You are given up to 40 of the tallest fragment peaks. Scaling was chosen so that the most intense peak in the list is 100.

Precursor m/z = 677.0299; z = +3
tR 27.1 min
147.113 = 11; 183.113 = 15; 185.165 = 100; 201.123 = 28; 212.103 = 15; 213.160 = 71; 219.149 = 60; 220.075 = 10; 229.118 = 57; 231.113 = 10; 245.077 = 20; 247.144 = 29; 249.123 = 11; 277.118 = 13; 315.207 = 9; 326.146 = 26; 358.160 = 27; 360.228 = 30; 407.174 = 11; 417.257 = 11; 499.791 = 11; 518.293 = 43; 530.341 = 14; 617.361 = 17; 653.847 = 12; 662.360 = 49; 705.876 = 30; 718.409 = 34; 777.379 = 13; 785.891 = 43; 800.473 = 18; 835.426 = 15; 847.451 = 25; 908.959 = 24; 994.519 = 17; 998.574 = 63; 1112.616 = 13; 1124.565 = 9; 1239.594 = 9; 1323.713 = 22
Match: LVFVC(cam)SPNNPTGNVINRK
Probability: 0.99
Formula: C88H145N27O26S
Calculated monoisotopic mass: 2028.0575 Da
Precursor error: +5.1 ppm
Backbone bonds with an ion: 12 of 17
Measured neutral mass: 2028.068 Da
Order not shown by the fragments: L1-V2, P7-N8, P10-T11, G12-N13, N16-R17
Identified fragments:
y1	147.113
a2	185.165
int. PN	212.103
b2	213.160
int. VF-28	219.149
int. VF	247.144
y5^2	315.207
int. PNN	326.146
b3	360.228
int. FVC(cam)	407.174
y3	417.257
y9^2	499.791
y4	530.341
y12-17^2	653.847
y12^2	662.360
y13^2	705.876
y14-17^2	777.379
y14^2	785.891
y7	800.473
y15^2	835.426
y16^2	908.959
y9	998.574
y10	1112.616
y12	1323.713

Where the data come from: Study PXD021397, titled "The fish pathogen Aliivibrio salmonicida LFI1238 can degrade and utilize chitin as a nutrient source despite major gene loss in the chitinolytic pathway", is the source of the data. The biological source of the sample is Aliivibrio salmonicida LFI1238. Recorded for this sample: strain: LFI1238; medium: minimal medium with 1% beta-chitin as sole carbon source; time: mid-exponential phase. Digest: trypsin. For these measurements the instrument was Q Exactive and fragmentation was done by HCD.